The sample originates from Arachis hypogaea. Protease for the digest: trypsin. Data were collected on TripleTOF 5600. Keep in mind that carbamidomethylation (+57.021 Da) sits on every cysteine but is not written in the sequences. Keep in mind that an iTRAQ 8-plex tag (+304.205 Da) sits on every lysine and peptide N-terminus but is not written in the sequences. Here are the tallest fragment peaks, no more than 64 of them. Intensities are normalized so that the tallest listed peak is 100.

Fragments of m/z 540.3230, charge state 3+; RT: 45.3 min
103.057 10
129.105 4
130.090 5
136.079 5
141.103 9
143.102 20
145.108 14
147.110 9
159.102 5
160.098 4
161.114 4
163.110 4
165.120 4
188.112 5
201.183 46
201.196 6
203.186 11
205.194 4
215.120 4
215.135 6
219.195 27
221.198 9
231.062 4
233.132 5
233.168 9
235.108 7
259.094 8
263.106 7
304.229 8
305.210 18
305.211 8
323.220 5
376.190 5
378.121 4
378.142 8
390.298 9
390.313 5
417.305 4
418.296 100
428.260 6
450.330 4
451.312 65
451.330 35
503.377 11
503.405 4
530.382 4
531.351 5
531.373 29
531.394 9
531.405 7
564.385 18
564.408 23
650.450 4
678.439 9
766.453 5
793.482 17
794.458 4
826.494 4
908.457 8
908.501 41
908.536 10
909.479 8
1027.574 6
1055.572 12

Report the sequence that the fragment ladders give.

Given a precursor m/z of 540.3230 and a charge of 3+, the neutral mass equals 1617.947 Da.

y-ion ladder, read starting at the C-terminus, from H2O plus a proton (19.018):
y1 451.312: +432.294 = K(+304.21)
y2 564.408: +113.096 = L/I
y4 826.494: +262.086 = a gap, perhaps D + F, or M + M
Subtract the last y ion from the whole peptide (MH+): 792.46 = an unresolved gap

b series, N-terminal end first, starting from the mass of a proton (1.007):
b1 418.296: +417.289 = L/I with the terminal +304.21
b2 531.373: +113.077 = L/I
b3 678.439: +147.066 = F
b4 793.482: +115.043 = D
b5 908.501: +115.019 = D
b6 1055.572: +147.071 = F
What remains between the final b ion and the whole peptide (MH+, less water)? 545.37 = a gap, perhaps K(+304.21) + L/I

For the matched peptide, LLFDDFIK, the calculated mass is 1617.959 Da. The steps do not tell L from I, so the letters chosen there are not shown by the ladders.

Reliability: 99%
Matched peaks: 451.312 (y1 +K), 564.408 (y2 +I), 826.494 (y4 +DF), 418.296 (b1 +L), 531.373 (b2 +L), 678.439 (b3 +F), 793.482 (b4 +D), 908.501 (b5 +D), 1055.572 (b6 +F), 390.298 (a1), 503.377 (a2), 650.450 (a3), 1027.574 (a6), 231.062 (DD internal), 305.211 (cleaved tag)